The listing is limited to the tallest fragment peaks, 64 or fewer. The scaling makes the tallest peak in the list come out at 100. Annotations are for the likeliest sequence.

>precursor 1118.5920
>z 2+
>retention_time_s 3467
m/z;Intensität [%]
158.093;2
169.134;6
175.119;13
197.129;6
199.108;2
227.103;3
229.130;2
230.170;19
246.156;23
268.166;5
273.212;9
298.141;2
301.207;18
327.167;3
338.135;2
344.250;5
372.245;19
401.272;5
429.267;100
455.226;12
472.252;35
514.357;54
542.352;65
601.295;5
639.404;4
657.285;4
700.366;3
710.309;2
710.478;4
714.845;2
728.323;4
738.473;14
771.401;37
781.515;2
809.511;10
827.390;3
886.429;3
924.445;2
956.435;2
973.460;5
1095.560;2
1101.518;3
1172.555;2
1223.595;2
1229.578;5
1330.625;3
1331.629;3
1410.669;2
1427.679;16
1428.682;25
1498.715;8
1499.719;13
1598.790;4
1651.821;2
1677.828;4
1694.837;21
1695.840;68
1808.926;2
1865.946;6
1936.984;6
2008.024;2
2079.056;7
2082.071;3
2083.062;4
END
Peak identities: y1 +R = 175.119, y2 +A = 246.156, y4 +PE = 472.252, y5 +E = 601.295, y6 +V = 700.366, y7 +A = 771.401, y8 +D = 886.429, y9 +S = 973.460, y10 +Q = 1101.518, y11 +A = 1172.555, y12 +G = 1229.578, y13 +T = 1330.625, y14 +P = 1427.679, y15 +A = 1498.715, y17 +PV = 1694.837, b1 +(+229.16)-A = 301.207, b2 +A = 372.245, b3 +G = 429.267, b4 +I = 542.352, b5 +P = 639.404, b6 +V = 738.473, b7 +A = 809.511, y1-NH3 = 158.093, y2-NH3 = 229.130, y4-NH3 = 455.226, y9-NH3 = 956.435, a1 = 273.212, a2 = 344.250, a3 = 401.272, a4 = 514.357, a6 = 710.478, a7 = 781.515, int PV-CO = 169.134, int PV = 197.129, int PT = 199.108, int EP = 227.103, int GIP = 268.166, int PEA = 298.141, int APTG = 327.167, whole tag = 230.170, y13 isotope = 1331.629, y14 isotope = 1428.682, y15 isotope = 1499.719
Proposed sequence: (+229.16)-AAGIPVAPTGAQSDAVEPEAR, 99%
Precursor mass error: -0.2 ppm
Explained intensity: 82%
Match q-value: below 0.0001
Precursor neutral mass: 2235.169 Da

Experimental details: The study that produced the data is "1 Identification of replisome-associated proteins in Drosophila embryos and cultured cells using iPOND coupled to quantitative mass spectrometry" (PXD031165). Species: Drosophila melanogaster. Sample details: extract: iPOND streptavidin pull-down of EdU-labelled nascent chromatin; multiplexed conditions: EdU pulse and thymidine chase replicates. Cleaved with trypsin. MS2 fragmentation method: HCD.